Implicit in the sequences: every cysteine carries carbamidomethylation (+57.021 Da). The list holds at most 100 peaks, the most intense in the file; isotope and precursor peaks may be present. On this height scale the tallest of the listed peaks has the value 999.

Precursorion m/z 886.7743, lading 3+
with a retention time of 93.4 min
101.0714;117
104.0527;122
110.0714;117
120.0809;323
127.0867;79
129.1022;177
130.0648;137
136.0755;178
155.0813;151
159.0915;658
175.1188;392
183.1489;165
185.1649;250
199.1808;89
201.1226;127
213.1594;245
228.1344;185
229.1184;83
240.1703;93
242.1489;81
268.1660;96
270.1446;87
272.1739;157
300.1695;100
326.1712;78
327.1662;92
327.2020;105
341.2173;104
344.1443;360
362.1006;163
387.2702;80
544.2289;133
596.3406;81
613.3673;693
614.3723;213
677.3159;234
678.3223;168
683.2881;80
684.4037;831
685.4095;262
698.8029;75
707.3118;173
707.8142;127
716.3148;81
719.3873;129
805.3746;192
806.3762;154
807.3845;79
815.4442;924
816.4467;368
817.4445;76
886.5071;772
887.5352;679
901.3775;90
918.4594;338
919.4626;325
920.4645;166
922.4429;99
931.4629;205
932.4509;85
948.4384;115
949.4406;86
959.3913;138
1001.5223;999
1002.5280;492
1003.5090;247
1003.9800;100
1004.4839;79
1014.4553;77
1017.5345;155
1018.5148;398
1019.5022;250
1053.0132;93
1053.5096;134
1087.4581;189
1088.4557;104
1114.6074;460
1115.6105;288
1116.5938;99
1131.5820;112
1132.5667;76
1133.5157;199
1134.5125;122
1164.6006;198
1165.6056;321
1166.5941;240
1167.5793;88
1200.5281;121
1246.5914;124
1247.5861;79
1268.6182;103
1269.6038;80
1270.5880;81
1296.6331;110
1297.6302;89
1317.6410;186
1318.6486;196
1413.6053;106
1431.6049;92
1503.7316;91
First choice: WSGSHQFEQLSGSILWMAPEVIR [99%]
Theoretical neutral mass: 2657.3060 Da; Precursor mass error: -1.9 ppm; Explained intensity: 50%; Cleavages seen: 13 of 22; Species: Homo sapiens; Precursor neutral mass: 2657.301 Da; Order not shown by the fragments: W1-G3, S4-Q6, F7-E8, S11-S13, P19-E20, V21-I22
Assignments: imm. Q at 101.0714 | imm. M at 104.0527 | imm. H at 110.0714 | imm. F at 120.0809 | imm. W at 159.0915 | y1 at 175.1188 | internal-VI-CO at 185.1649 | internal-LS at 201.1226 | internal-VI at 213.1594 | internal-QL at 242.1489 | internal-LW-CO at 272.1739 | internal-LW at 300.1695 | internal-PEV at 326.1712 | y3 at 387.2702 | b9++ at 544.2289 | y5-NH3 at 596.3406 | y5 at 613.3673 | y5 isotope at 614.3723 | b6 at 683.2881 | y6 at 684.4037 | y6 isotope at 685.4095 | b13-H2O++ at 707.3118 | b13-H2O++ isotope at 707.8142 | b13++ at 716.3148 | y7 at 815.4442 | y7 isotope at 816.4467 | y7 2nd isotope at 817.4445 | b16++ at 922.4429 | b8 at 959.3913 | y8 at 1001.5223 | y8 isotope at 1002.5280 | b9 at 1087.4581 | b9 isotope at 1088.4557 | y9 at 1114.6074 | y9 isotope at 1115.6105 | y20++ at 1164.6006 | b10 at 1200.5281 | b13-H2O at 1413.6053 | b13 at 1431.6049
Apparently also in the isolation window: IDDMMFVLQGQWMR (2+, m/z 885.41): b2 at 229.1184 | b3 at 344.1443 | y5 at 677.3159 | y6 at 805.3746 | y7 at 918.4594 | y8 at 1017.5345

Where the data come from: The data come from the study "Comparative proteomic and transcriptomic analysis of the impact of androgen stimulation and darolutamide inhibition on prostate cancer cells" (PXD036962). Biological source: Homo sapiens. Proteins were proteolysed with trypsin. Run on Q Exactive Plus, fragmented with HCD.